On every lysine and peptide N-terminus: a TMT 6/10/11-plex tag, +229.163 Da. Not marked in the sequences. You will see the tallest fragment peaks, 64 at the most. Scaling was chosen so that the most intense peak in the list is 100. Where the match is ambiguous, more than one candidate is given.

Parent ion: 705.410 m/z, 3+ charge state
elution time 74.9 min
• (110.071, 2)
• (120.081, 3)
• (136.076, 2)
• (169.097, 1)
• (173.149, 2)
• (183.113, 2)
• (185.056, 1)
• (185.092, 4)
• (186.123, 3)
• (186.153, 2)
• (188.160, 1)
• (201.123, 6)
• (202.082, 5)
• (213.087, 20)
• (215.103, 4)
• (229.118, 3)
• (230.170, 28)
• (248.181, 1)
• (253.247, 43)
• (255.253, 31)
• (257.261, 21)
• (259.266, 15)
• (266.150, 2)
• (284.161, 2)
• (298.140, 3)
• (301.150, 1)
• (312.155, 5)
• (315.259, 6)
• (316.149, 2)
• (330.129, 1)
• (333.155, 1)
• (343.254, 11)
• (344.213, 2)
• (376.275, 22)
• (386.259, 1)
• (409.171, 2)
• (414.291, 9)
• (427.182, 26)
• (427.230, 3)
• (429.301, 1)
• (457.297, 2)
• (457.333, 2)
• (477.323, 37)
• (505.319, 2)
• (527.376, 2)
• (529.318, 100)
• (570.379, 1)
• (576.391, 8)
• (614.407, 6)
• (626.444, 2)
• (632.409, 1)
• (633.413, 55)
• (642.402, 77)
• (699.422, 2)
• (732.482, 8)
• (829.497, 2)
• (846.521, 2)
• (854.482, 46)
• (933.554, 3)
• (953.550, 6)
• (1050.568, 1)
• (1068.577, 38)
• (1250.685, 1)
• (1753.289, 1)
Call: IADIPDVDLSNVGVTK (99%)
Modifications: only the fixed ones; Molecular formula: C88[13C]8H162N20[15N]2O30; Cleavages seen: 14 of 15; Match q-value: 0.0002; Order taken from the database: P5-D6
Identified fragments:
183.113: internal LS-H2O
185.092: internal PD-CO
201.123: internal LS
202.082: internal SN
213.087: internal PD
215.103: internal DV
229.118: internal DI
230.170: whole tag
298.140: internal DLS-H2O
301.150: internal SNV
312.155: internal PDV
315.259: a1
316.149: internal DLS
330.129: internal DVD
343.254: b1
376.275: y1
414.291: b2
427.182: internal PDVD
477.323: y2
529.318: b3
576.391: y3
614.407: a4
633.413: y4
642.402: b4
732.482: y5
829.497: y6-NH3
846.521: y6
854.482: b6
933.554: y7
953.550: b7
1050.568: b8-H2O
1068.577: b8
1250.685: b10-H2O

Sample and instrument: This sample is of Lathyrus oleraceus subsp. oleraceus origin. Sample conditions: material: seed protein isolate. Digestion enzyme: trypsin. Measured on Q Exactive.